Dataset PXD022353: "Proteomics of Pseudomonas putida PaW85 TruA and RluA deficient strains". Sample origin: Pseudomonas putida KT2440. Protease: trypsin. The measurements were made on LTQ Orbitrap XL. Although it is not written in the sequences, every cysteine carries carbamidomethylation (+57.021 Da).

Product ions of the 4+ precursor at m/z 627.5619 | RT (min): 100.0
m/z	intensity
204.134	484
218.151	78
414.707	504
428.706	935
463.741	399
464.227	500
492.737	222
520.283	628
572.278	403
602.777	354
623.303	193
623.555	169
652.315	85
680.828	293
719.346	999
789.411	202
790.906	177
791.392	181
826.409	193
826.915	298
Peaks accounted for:
- 218.151: y2
- 428.706: b7++
- 464.227: b8++
- 492.737: b9++
- 572.278: b5
- 602.777: b11++
- 623.303: precursor-NH3++++
- 623.555: precursor-NH3++++ iso1
- 652.315: b12++
- 680.828: b13++
- 719.346: b6
- 790.906: y15++
- 826.409: y16++
- 826.915: y16++ iso1
Ranking: {"QRGTEFHAGYGVGMGKDHTLFAK": 0.90}
Modified residues: none
Chemical formula: C111H167N33O32S
Calculated mass: 2506.2176 Da
Mass error: +0.4 ppm
Intensity explained: 67%
Backbone bonds with an ion: 9 of 22
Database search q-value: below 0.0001
Taxon: Pseudomonas putida
Neutral mass: 2506.218 Da
Residues the ladder does not order: Q1-E5, Y10-G11, M14-F21, A22-K23